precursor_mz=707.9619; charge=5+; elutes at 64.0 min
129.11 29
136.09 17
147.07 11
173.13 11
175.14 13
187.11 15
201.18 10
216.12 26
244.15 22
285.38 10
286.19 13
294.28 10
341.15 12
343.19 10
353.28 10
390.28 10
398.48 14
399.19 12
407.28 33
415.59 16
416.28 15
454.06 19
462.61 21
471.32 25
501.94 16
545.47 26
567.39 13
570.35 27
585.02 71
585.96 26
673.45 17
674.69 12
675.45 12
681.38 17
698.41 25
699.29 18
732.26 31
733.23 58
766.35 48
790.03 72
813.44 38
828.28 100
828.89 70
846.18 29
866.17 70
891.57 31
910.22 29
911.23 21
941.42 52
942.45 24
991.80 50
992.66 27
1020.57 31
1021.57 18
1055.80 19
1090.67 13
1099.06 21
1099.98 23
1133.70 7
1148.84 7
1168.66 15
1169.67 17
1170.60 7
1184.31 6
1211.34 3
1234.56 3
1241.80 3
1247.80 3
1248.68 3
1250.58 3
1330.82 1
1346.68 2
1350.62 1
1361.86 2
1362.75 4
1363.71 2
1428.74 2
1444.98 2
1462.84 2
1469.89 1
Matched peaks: 828.28 y21+++, 790.03 y20+++, 866.17 y22+++, 733.23 y18+++, 941.42 b8, 991.80 y16++, 766.35 y19+++, 813.44 b7, 407.28 b7++, 891.57 y7, 732.26 y12++, 1020.57 y8, 910.22 y15++, 846.18 y14++, 570.35 b5, 545.47 y4, 471.32 b8++, 698.41 b6, 942.45 b8 isotope, 1099.06 y18++, 1055.80 y17++, 1021.57 y8 isotope, 681.38 b6-NH3 or y11++, 673.45 y5, 1169.67 b10, 136.09 immonium Y, 187.11 b2, 416.28 y3, 175.14 y1, 343.19 b3, 1148.84 y19++, 1170.60 b10 isotope, 1133.70 y9, 1184.31 y20++, 1241.80 y21++, 1247.80 y10, 1361.86 y11, 1462.84 y12
Leading candidate: GERLNQDQLDAVSKYQEVTNNLEFAKELQR
P(correct): 99%
Modifications: none | Error: +0.8 ppm | Bonds covered: 24 of 29 | Protein match: Caprin-1 (Caprin1, Q60865) | Residues: 83-112 | Organism: Mus musculus | Measured neutral mass: 3534.773 Da | Order not fixed by the main ion series: G1-E2, L4-N5, E17-V18, F24-A25, L28-Q29

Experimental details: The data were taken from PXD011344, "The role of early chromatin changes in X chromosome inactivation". Sample origin: Mus musculus. Sample details: strain: TX1072 female embryonic stem cell line or derived clone; material: embryonic stem cell nuclear extract; extract: anti-FLAG immunoprecipitation, on-bead digest. Protein digestion was performed with trypsin. How were the spectra acquired? On Orbitrap Fusion, using HCD. Expect fragment mass errors of up to 0.5 m/z.